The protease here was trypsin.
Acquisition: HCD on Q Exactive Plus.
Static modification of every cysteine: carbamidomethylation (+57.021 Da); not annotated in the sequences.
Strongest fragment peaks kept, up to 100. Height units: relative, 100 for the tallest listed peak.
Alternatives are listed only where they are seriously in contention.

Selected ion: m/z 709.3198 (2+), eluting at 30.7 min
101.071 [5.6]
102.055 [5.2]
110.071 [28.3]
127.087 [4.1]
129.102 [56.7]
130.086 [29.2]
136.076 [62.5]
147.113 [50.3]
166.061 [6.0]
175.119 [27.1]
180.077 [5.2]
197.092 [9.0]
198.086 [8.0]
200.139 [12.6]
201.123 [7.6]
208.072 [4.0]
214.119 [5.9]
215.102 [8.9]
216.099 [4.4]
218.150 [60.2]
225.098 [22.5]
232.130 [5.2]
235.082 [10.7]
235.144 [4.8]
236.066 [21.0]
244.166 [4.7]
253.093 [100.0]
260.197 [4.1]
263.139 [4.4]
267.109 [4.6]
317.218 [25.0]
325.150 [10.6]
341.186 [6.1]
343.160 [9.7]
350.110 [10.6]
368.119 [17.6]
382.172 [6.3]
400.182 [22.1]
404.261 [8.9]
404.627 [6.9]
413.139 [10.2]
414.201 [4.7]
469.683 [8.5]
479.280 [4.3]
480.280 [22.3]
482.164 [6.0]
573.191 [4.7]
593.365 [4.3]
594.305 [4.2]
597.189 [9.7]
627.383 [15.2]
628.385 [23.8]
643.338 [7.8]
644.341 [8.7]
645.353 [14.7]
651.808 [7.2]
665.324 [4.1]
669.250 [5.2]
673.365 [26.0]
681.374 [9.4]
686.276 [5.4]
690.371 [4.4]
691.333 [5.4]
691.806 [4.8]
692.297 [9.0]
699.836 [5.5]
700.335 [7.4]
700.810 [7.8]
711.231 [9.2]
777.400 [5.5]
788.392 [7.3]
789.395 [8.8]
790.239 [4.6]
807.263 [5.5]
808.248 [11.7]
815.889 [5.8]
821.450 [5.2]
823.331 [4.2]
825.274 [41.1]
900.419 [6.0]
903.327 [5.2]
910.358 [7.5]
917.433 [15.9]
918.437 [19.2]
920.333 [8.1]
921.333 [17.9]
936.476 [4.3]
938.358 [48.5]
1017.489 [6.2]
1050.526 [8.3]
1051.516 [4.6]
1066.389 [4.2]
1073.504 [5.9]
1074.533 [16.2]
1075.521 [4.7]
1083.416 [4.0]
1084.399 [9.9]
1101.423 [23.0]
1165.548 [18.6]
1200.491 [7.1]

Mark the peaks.
- 110.071: imm(H)
- 129.102: y(1)-H2O+
- 130.086: y(1)-NH3+
- 136.076: imm(Y)
- 147.113: y(1)+
- 200.139: y(2)-H2O+
- 201.123: y(2)-NH3+
- 218.150: y(2)+
- 225.098: a(2)+
- 235.082: b(2)-H2O+
- 235.144: internal YV-CO
- 253.093: b(2)+
- 263.139: internal YV
- 317.218: y(3)+
- 350.110: b(3)-H2O+
- 368.119: b(3)+
- 404.627: b(7)-NH3++
- 413.139: b(7)++
- 469.683: b(8)++
- 480.280: y(4)+
- 482.164: b(4)+
- 593.365: y(5)+
- 597.189: b(5)+
- 651.808: y(11)++
- 700.810: prec-NH3++
- 711.231: b(6)+
- 807.263: b(7)-H2O+
- 808.248: b(7)-NH3+
- 821.450: y(7)+
- 825.274: b(7)+
- 910.358: a(8)+
- 921.333: b(8)-NH3+
- 936.476: y(8)+
- 938.358: b(8)+
- 1050.526: y(9)+
- 1083.416: b(9)-H2O+
- 1084.399: b(9)-NH3+
- 1101.423: b(9)+
- 1165.548: y(10)+
- 1200.491: b(10)+

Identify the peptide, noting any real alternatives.
DHDNDNNLYVAK
Confidence: 0.99
Alternative assignments: n/a

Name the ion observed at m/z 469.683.
m/z 469.683 corresponds to b(8)++, i.e. the first 8 residues (DHDNDNNL), charge 2+.

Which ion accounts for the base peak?
The m/z 253.093 peak is b(2)+, meaning the first 2 residues (DH), charge 1+.

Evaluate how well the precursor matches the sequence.
The expected m/z is 709.3208, making the error -1.4 ppm.